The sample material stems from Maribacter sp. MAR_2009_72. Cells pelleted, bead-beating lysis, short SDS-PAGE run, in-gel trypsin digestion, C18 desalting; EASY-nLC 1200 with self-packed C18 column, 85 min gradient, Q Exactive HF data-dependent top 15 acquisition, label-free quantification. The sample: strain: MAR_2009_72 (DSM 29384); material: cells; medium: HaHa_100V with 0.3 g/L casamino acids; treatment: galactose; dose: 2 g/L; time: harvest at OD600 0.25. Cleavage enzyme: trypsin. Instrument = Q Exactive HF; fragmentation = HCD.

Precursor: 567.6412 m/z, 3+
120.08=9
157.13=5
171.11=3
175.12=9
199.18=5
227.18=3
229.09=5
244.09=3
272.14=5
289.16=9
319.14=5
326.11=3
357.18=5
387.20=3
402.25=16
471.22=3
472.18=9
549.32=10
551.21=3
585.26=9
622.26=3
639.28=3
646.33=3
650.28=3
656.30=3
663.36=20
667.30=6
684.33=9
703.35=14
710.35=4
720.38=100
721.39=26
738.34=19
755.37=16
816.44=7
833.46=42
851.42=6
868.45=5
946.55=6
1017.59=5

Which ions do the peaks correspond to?
ion	m/z
y1	175.12
y2	289.16
y3	402.25
y4	549.32
y5	663.36
y6	720.38
y7	833.46
y8	946.55
y9	1017.59
b2	229.09
b4	472.18
b5	585.26
b6	684.33
b7	755.37
b8	868.45
y2-NH3	272.14
y5-NH3	646.33
y6-NH3	703.35
y7-NH3	816.44
b3-NH3	326.11
b6-NH3	667.30
b7-NH3	738.34
b8-NH3	851.42
internal VA	171.11
internal IL-CO	199.18
internal IL	227.18
internal NE	244.09
internal GNF	319.14
internal NEL	357.18
internal NNEL	471.22
F immonium	120.08

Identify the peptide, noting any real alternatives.
- NNNELVAILGNFINR - 0.99

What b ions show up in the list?
b2, b4, b5, b6, b7 and b8.

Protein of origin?
Methionine--tRNA ligase (metG, A0ABY0UV71, Maribacter dokdonensis), residues 388 to 402 (shared; other genes: 1).

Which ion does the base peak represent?
m/z 720.38 is identified as y6, representing the last 6 residues (GNFINR), charge 1+.

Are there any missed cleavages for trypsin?
None.